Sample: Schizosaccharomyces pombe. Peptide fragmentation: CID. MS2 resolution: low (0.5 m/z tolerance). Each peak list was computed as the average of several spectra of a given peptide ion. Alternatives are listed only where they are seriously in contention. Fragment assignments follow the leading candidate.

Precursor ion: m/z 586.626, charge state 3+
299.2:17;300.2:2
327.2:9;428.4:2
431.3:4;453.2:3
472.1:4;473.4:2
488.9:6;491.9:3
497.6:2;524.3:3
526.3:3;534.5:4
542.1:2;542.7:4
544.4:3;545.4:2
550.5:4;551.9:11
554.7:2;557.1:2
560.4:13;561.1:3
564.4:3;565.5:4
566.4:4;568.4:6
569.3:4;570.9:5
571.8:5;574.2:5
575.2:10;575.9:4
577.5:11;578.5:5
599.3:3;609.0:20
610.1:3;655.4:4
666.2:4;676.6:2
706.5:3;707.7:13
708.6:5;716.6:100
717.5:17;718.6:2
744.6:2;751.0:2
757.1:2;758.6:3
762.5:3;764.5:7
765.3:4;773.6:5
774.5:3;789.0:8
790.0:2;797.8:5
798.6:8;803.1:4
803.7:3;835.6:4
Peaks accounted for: 299.2 is a2, 327.2 is b2, 431.3 is y4, 544.4 is y5, 560.4 is y10++, 609.0 is y11++, 707.7 is y6 or y13-H2O++, 716.6 is y13++, 764.5 is y7, 835.6 is y8
Plausible peptides:
#1 YYTNPHFAGYLANVK: 99%
Formula: C84H116N20O22
Monoisotopic mass: 1756.8573 Da